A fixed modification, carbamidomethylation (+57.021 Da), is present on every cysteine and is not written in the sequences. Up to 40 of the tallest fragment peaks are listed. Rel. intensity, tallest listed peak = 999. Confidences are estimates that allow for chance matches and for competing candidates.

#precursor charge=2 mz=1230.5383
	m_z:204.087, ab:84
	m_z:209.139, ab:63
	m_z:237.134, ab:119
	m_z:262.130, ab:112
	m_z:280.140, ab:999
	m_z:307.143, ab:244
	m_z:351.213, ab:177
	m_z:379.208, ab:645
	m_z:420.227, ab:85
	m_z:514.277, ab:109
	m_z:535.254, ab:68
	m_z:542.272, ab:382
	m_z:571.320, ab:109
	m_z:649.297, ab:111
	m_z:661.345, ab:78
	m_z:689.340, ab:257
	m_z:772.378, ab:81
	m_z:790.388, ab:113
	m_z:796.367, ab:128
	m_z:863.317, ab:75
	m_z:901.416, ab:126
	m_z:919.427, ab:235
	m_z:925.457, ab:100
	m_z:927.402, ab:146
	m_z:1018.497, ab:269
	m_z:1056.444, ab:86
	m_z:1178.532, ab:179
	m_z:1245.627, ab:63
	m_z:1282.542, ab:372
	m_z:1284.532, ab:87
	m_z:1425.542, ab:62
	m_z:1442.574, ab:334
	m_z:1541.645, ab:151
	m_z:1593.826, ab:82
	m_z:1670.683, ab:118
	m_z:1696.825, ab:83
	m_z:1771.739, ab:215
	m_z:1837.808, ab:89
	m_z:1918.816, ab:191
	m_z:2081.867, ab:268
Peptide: AAHVYFTEVCPEEMFNDICK (confidence 0.99)
PTMs: only the fixed ones
Formula: C108H158N26O34S3
Precursor error: +1.0 ppm
Share of listed intensity explained: 89%
Taxon: Nasonia vitripennis
Neutral mass: 2459.062 Da
Residues the ladder does not order: A1-H3, P11-E12, C19-K20
Peak labels:
mz,ion
307.14,y2 +CK
420.23,y3 +I
535.25,y4 +D
649.30,y5 +N
796.37,y6 +F
927.40,y7 +M
1056.44,y8 +E
1282.54,y10 +PE
1442.57,y11 +C
1541.65,y12 +V
1670.68,y13 +E
1771.74,y14 +T
1918.82,y15 +F
2081.87,y16 +Y
280.14,b3 +AAH
379.21,b4 +V
542.27,b5 +Y
689.34,b6 +F
790.39,b7 +T
919.43,b8 +E
1018.50,b9 +V
1178.53,b10 +C
1425.54,y11-NH3
262.13,b3-H2O
772.38,b7-H2O
901.42,b8-H2O
351.21,a4
514.28,a5
661.35,a6
209.14,HV-CO internal
237.13,HV internal

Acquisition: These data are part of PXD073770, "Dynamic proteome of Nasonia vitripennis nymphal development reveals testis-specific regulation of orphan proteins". The biological material was derived from Nasonia vitripennis. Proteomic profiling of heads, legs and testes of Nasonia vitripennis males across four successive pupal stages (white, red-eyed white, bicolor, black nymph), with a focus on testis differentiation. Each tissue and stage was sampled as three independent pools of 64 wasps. The proteins were cleaved with trypsin. Spectra were acquired on Q Exactive HF.